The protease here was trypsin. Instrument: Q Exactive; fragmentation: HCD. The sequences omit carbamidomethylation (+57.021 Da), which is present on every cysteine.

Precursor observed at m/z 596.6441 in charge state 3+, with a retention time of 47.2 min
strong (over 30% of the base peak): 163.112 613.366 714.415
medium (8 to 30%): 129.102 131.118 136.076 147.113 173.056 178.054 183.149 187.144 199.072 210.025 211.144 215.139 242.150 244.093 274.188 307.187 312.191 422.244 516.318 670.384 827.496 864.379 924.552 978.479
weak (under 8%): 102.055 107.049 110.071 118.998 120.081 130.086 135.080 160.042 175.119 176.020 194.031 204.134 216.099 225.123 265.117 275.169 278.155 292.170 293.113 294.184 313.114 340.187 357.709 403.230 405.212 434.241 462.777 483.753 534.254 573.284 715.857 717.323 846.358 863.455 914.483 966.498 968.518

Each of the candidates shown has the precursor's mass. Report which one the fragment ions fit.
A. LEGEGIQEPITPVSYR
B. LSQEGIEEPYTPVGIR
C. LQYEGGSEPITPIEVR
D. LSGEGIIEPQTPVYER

Select C (LQYEGGSEPITPIEVR). Matches (b and y ions) = 1 for A, 2 for B, 15 for C and 2 for D.

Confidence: confident
Fragment ions: {"imm E": 102.055, "imm Y": 136.076, "y1+": 175.119, "b2-NH3+": 225.123, "b2+": 242.150, "EGG internal": 244.093, "y2+": 274.188, "y5++": 307.187, "PIT internal": 312.191, "EPI internal": 340.187, "y6++": 357.709, "y3+": 403.230, "b3+": 405.212, "y8++": 462.777, "y4+": 516.318, "b4+": 534.254, "y5+": 613.366, "y6+": 714.415, "b7-H2O+": 717.323, "y7+": 827.496, "b8-H2O+": 846.358, "b8+": 864.379, "y8+": 924.552}